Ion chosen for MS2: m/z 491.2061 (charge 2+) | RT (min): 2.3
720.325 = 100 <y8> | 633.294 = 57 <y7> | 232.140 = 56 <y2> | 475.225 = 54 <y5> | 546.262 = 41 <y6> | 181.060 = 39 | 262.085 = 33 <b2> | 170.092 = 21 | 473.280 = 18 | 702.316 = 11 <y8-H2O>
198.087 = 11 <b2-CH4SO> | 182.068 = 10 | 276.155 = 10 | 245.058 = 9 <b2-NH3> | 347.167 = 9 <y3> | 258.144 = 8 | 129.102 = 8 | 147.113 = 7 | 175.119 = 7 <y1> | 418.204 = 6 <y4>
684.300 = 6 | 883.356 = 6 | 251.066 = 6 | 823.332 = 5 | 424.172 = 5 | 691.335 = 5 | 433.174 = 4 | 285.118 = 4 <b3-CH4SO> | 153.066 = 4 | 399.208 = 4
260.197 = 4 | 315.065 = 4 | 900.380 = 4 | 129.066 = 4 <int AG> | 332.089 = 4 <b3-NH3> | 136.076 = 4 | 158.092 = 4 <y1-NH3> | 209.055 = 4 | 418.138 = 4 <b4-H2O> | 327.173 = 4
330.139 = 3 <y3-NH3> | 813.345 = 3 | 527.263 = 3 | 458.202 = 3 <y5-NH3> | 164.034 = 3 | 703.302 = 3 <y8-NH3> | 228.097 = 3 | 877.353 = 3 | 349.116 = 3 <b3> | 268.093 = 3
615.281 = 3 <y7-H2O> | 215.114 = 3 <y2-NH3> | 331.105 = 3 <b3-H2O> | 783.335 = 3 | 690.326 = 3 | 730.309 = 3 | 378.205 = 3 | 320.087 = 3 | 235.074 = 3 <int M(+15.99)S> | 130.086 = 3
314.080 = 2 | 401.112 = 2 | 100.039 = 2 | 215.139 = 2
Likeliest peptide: NM(+15.99)SSAGADGR 0.99
Elemental formula: C35H60N14O17S
Calculated mass: 980.3982 Da
Precursor mass error: -0.5 ppm
Residues whose order the peaks leave open: N1-M2

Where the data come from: Protein digestion was performed with trypsin. Tandem mass spectra were obtained on Orbitrap Fusion Lumos.